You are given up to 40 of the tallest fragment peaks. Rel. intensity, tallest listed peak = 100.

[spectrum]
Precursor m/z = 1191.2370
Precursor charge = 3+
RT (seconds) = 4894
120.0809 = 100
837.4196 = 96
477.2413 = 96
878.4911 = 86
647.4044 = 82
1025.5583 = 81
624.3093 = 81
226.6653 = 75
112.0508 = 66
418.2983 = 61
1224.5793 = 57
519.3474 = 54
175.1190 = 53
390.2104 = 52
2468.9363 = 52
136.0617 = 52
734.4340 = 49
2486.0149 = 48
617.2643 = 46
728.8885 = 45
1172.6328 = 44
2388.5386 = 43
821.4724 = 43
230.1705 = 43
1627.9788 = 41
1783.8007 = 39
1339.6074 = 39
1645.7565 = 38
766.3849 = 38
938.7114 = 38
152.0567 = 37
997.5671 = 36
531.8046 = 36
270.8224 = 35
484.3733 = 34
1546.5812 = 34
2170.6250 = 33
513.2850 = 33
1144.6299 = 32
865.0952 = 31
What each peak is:
- 175.1190: y1
- 390.2104: y3
- 477.2413: y4
- 624.3093: y5
- 766.3849: y7
- 837.4196: y8
- 1224.5793: y11
- 1339.6074: y12
- 418.2983: b1
- 519.3474: b2
- 647.4044: b3
- 734.4340: b4
- 821.4724: b5
- 878.4911: b6
- 1025.5583: b7
- 1172.6328: b8
- 997.5671: a7
- 1144.6299: a8
- 120.0809: Imm-F
Leading candidate: [TMTpro]-LTQSSGFFGNLSM[Oxidation]VTNLDDSNWAAAFSSQR, 99%
PTMs: a TMTpro tag on the N-terminus and oxidation on M13
Chemical formula: C149[13C]7H236N40[15N]2O52S
Calculated mass: 3570.7010 Da
From protein: Nuclear pore complex protein Nup107 (NUP107, P57740)
Protein positions: 89-118
Measured neutral mass: 3570.689 Da

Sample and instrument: The biological source of the sample is Homo sapiens. Experimental condition: strain: LNCaP; material: nuclear lysate. The digestion used trypsin. Peptides were fragmented with HCD and the spectra were recorded on Orbitrap Exploris 480.